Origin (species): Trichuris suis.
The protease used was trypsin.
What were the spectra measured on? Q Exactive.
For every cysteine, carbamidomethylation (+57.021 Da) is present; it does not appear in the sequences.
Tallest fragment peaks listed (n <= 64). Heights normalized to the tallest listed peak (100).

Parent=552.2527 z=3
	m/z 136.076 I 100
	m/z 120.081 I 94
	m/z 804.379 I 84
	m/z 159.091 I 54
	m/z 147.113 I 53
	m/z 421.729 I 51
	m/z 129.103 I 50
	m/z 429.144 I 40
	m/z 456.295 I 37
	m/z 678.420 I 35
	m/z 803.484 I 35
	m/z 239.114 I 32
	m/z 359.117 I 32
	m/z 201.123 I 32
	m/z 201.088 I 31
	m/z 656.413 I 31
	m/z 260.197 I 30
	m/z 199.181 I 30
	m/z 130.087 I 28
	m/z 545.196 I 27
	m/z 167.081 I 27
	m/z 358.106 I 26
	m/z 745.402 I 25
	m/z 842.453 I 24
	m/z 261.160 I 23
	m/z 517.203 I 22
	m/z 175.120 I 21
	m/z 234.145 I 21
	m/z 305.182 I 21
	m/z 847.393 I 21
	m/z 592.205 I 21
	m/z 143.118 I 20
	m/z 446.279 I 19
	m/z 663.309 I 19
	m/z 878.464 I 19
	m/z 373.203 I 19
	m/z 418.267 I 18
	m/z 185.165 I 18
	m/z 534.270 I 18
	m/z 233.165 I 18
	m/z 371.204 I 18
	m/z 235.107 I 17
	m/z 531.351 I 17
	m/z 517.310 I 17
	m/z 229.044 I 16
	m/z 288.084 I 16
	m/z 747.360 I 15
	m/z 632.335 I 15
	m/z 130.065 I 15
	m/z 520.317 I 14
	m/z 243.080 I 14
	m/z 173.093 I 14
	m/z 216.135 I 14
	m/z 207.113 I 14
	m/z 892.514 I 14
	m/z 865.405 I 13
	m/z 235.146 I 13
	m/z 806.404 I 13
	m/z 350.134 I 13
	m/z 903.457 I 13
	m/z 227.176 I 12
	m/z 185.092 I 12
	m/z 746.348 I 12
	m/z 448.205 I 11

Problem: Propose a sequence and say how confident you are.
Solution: EMDAYAAVGDDAWIK
Reliability: confident, 99%
Other candidates: -

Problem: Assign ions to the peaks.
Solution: 129.103 y1-18, 130.087 y1-17, 136.076 Imm-Y, 147.113 y1, 159.091 Imm-W, 243.080 b2-18, 260.197 y2, 288.084 internal-GDD, 350.134 internal-DAY, 358.106 b3-18, 359.117 internal-GDDA, 371.204 internal-AWI, 429.144 b4-18, 446.279 y3, 517.310 y4, 592.205 b5-18, 632.335 y5, 747.360 y6, 804.379 y7, 903.457 y8

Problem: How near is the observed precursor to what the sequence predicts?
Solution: The computed m/z is 552.2521; the error is therefore +1.1 ppm.

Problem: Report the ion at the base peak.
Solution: The peak at m/z 136.076 belongs to Imm-Y, i.e. the immonium ion of tyrosine.

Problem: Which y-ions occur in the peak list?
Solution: y1, y2, y3, y4, y5, y6, y7 and y8.